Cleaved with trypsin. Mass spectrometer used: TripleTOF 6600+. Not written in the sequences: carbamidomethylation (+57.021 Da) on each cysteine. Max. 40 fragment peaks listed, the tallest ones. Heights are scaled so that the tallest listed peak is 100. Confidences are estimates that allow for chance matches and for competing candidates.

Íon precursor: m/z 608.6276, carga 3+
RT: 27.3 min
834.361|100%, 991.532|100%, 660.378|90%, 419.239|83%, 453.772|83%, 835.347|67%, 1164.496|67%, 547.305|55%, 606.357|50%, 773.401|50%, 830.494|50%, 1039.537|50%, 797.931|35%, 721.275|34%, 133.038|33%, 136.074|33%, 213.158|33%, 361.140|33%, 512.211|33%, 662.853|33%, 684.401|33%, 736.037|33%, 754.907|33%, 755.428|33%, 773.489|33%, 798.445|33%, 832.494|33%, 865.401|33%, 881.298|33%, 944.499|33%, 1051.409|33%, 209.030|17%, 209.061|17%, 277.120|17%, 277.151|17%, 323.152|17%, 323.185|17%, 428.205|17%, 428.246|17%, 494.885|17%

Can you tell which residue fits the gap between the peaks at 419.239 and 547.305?
The spacing comes out at 128.066. That corresponds to glutamine (Q), residue mass 128.059.

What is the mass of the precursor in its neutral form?
Applying (m/z − 1.00728) × 3 yields 1822.861 Da.

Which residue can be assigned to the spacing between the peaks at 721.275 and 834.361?
The observed gap, 113.086, agrees with the residue mass of leucine or isoleucine (L/I), 113.084.

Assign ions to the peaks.
m/z 419.24: y3 +PFR
m/z 547.31: y4 +Q
m/z 660.38: y5 +I
m/z 830.49: y7 +GI
m/z 721.28: b6
m/z 361.14: b6 2+
m/z 834.36: b7 +L
m/z 1051.41: b9 +CG
m/z 1164.50: b10 +I

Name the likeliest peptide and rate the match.
SDRACMLCGIIQPFR - secure

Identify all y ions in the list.
y3, y4, y5 and y7.

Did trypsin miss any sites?
1 missed, following R3.

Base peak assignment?
The peak at m/z 834.361 is the ion b7, which here means the first 7 residues (SDRACML), charge 1+.